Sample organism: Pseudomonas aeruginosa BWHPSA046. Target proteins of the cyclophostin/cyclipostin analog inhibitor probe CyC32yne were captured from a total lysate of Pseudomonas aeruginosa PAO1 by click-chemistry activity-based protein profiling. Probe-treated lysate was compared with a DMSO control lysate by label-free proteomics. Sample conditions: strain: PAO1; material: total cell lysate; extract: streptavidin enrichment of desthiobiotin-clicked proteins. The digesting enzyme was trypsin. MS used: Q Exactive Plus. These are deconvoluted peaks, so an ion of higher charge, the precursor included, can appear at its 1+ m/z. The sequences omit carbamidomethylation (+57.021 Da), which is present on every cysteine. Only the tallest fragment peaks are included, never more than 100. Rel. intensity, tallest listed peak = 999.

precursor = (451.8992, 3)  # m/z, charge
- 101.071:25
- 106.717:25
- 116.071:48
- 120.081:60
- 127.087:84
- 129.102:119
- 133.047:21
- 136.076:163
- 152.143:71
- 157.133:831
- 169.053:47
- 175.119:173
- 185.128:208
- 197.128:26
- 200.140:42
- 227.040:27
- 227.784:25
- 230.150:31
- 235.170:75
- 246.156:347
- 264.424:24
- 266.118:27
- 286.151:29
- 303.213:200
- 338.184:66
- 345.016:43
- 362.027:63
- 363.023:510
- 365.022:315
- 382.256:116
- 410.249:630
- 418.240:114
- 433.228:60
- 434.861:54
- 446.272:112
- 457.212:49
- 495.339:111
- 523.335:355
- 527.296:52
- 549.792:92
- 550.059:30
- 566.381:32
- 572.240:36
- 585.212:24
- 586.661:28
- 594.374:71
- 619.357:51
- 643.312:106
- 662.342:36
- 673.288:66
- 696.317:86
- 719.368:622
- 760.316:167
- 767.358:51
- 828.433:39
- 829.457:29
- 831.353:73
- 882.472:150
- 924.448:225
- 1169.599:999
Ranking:
1) RGPVIASTDYM[+15.9949]K | 99%
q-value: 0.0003
Neutral mass: 1352.676 Da
Matched peaks: 129.102 [y1-18], 136.076 [Imm-Y], 230.150 [y2-64], 382.256 [a4], 410.249 [b4], 457.212 [y3], 495.339 [a5], 523.335 [b5], 566.381 [a6], 572.240 [y4], 594.374 [b6], 673.288 [y5], 696.317 [y6-64], 760.316 [y6], 767.358 [y7-64], 831.353 [y7]